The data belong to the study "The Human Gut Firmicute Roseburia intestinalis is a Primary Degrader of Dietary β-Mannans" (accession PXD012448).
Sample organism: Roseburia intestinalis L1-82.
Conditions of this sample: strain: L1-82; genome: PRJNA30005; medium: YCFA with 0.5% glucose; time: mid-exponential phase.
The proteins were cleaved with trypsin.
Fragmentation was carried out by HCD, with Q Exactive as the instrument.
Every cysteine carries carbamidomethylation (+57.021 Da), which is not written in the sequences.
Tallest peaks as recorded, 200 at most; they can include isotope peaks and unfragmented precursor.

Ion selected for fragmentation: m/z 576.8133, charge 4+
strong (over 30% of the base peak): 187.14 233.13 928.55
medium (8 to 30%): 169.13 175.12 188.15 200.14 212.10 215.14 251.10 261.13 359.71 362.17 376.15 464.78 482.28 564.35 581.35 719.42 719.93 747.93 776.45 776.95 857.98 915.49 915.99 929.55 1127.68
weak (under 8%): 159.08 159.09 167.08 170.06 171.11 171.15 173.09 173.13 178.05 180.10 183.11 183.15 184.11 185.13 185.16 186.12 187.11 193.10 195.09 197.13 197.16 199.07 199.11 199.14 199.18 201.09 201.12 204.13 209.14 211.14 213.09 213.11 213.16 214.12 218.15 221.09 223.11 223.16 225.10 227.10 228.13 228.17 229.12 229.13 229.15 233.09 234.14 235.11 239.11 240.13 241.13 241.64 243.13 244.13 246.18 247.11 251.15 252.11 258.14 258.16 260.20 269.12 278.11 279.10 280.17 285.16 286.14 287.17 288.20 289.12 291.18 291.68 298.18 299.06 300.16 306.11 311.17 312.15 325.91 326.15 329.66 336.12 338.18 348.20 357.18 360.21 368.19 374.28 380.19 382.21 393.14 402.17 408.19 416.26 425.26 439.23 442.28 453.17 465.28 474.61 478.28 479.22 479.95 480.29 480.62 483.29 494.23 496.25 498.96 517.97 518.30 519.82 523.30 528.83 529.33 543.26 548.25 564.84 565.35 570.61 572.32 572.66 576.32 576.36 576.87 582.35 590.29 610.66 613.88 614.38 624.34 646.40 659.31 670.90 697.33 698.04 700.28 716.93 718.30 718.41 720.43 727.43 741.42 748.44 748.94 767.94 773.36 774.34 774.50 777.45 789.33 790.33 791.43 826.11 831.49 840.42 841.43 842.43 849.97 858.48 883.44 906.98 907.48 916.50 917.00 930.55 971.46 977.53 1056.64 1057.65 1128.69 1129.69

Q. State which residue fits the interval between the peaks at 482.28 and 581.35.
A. The residue mass of valine (V) is 99.07, which matches the gap of 99.07.

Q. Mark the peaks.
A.
171.11,int. VA
175.12,y(1)
183.15,int. PL-CO
184.11,int. PN-CO
186.12,int. NV-CO
187.14,a(2)
188.15,a(2) isotope
193.10,int. YG-CO
195.09,int. GH
197.13,b(2)-H2O
200.14,int. AK
201.12,int. ID-CO
211.14,int. PL
212.10,int. PN
213.11,int. PN isotope
214.12,int. NV
215.14,b(2)
221.09,int. YG
223.16,int. LH-CO
229.12,int. ID
233.13,y(4)-NH3++
241.64,y(4)++
251.10,int. DY-CO
251.15,int. LH
252.11,int. DY-CO isotope
261.13,int. IM(+15.99)
269.12,int. GPN
278.11,int. YGG
279.10,int. DY
285.16,int. NVA
288.20,y(2)
291.18,y(5)++
298.18,b(3)-CH4SO
311.17,int. PNV
326.15,int. GGPN
336.12,int. DYG
348.20,int. PLH
359.71,y(6)++
360.21,y(6)++ isotope
362.17,b(3)
368.19,int. GPNV
376.15,int. M(+15.99)ID
382.21,int. PNVA
393.14,int. DYGG
425.26,y(3)
464.78,y(8)++
465.28,y(8)++ isotope
479.95,y(13)+++
480.29,y(13)+++ isotope
480.62,y(13)+++ 2nd isotope
482.28,y(4)
483.29,y(4) isotope
498.96,y(14)+++
517.97,y(15)+++
518.30,y(15)+++ isotope
528.83,y(9)++
529.33,y(9)++ isotope
564.35,y(10)++
564.84,y(10)++ isotope
565.35,y(10)++ 2nd isotope
572.32,y(16)+++
572.66,y(16)+++ isotope
581.35,y(5)
582.35,y(5) isotope
590.29,b(5)
610.66,y(17)+++
613.88,y(11)++
614.38,y(11)++ isotope
670.90,y(12)++
718.41,y(6)
719.42,y(13)++
719.93,y(13)++ isotope
720.43,y(13)++ 2nd isotope
747.93,y(14)++
748.44,y(14)++ isotope
748.94,y(14)++ 2nd isotope
767.94,y(15)-NH3++
776.45,y(15)++
776.95,y(15)++ isotope
777.45,y(15)++ 2nd isotope
831.49,y(7)
857.98,y(16)++
858.48,y(16)++ isotope
906.98,y(17)-NH3++
907.48,y(17)-NH3++ isotope
915.49,y(17)++
915.99,y(17)++ isotope
916.50,y(17)++ 2nd isotope
917.00,y(17)++ 3rd isotope
928.55,y(8)
929.55,y(8) isotope
930.55,y(8) 2nd isotope
1056.64,y(9)
1057.65,y(9) isotope
1127.68,y(10)
1128.69,y(10) isotope
1129.69,y(10) 2nd isotope

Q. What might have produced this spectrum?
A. TIM(+15.99)IDYGGPNVAKPLHVGHLR - high, 99%

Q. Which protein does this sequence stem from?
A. Arginine--tRNA ligase (argS, C7GC78), residues 116 to 136.

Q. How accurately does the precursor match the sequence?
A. With a calculated m/z of 576.8125, the error comes to +1.4 ppm.